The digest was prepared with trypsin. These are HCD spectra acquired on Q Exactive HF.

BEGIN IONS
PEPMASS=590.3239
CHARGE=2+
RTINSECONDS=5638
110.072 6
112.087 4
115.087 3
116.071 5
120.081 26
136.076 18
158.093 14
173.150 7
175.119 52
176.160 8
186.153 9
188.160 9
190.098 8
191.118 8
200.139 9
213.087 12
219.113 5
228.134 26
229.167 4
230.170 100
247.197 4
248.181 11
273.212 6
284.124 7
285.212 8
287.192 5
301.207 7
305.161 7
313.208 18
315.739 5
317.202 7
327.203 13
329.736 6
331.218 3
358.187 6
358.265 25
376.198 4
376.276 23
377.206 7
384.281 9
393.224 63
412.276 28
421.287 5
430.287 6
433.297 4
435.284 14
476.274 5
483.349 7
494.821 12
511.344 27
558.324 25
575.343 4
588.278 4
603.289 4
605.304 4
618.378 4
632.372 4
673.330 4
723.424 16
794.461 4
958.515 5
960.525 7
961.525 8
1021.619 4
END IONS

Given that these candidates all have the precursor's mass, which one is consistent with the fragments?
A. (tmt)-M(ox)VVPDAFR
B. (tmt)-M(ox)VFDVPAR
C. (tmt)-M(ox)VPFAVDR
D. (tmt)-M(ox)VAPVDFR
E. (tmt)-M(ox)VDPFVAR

A.

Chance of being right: 0.98
Peak annotations: {"imm(R-NH3)": 112.09, "imm(F)": 120.08, "y1-NH3": 158.09, "y1": 175.12, "whole tag": 230.17, "internal PDA": 284.12, "y2-NH3": 305.16, "y3-NH3": 376.20, "b1": 377.21, "y3": 393.22, "b2-CH4SO": 412.28, "b2": 476.27, "b3-CH4SO": 511.34, "precursor-CH4SO 2+": 558.32, "b3": 575.34, "y5-NH3": 588.28, "y5": 605.30, "b5-CH4SO": 723.42, "b6-CH4SO": 794.46}